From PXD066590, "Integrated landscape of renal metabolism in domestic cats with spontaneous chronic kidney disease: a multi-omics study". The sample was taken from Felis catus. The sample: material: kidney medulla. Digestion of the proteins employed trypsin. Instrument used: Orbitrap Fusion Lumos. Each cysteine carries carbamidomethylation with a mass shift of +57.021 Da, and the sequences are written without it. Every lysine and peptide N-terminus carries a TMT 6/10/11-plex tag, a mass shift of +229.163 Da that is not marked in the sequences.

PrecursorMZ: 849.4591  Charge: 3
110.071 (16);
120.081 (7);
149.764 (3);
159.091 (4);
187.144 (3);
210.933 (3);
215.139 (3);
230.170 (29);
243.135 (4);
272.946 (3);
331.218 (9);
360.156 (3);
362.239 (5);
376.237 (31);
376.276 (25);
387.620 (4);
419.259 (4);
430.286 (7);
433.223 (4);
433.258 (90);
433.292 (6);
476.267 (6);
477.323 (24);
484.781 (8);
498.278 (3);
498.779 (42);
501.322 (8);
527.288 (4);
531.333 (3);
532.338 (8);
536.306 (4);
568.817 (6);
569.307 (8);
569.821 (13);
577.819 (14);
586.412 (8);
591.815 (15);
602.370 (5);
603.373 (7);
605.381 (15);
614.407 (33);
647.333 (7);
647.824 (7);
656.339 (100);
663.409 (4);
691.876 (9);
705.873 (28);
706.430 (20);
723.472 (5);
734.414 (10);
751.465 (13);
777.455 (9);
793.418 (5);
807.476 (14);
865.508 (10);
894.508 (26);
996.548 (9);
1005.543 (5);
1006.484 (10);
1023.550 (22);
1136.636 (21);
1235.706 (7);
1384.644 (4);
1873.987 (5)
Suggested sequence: LTGLHNMWEVLESTTQTK
Probability correct: 99%
PTMs: only the fixed ones; Formula: C107[13C]8H186N26[15N]2O34S; Precursor mass error: -2.4 ppm; Source protein: Spectrin beta chain (SPTBN1, A0ABI7VQT8); Organism: Felis catus
Annotation:
110.071 (16) [imm. H];
120.081 (7) [?];
149.764 (3) [?];
159.091 (4) [imm. W];
187.144 (3) [?];
210.933 (3) [?];
215.139 (3) [int LE-CO];
230.170 (29) [intact tag];
243.135 (4) [int LE];
272.946 (3) [?];
331.218 (9) [?];
360.156 (3) [?];
362.239 (5) [?];
376.237 (31) [b5^2];
376.276 (25) [y1];
387.620 (4) [?];
419.259 (4) [?];
430.286 (7) [?];
433.223 (4) [?];
433.258 (90) [b6^2];
433.292 (6) [?];
476.267 (6) [?];
477.323 (24) [y2];
484.781 (8) [?];
498.278 (3) [?];
498.779 (42) [b7^2];
501.322 (8) [b3];
527.288 (4) [?];
531.333 (3) [?];
532.338 (8) [?];
536.306 (4) [?];
568.817 (6) [y8^2];
569.307 (8) [?];
569.821 (13) [?];
577.819 (14) [?];
586.412 (8) [a4];
591.815 (15) [b8^2];
602.370 (5) [?];
603.373 (7) [?];
605.381 (15) [y3];
614.407 (33) [b4];
647.333 (7) [b9-H2O^2];
647.824 (7) [b9-NH3^2];
656.339 (100) [b9^2];
663.409 (4) [?];
691.876 (9) [?];
705.873 (28) [b10^2];
706.430 (20) [y4];
723.472 (5) [a5];
734.414 (10) [?];
751.465 (13) [b5];
777.455 (9) [?];
793.418 (5) [?];
807.476 (14) [y5];
865.508 (10) [b6];
894.508 (26) [y6];
996.548 (9) [b7];
1005.543 (5) [y7-H2O];
1006.484 (10) [?];
1023.550 (22) [y7];
1136.636 (21) [y8];
1235.706 (7) [y9];
1384.644 (4) [?];
1873.987 (5) [?]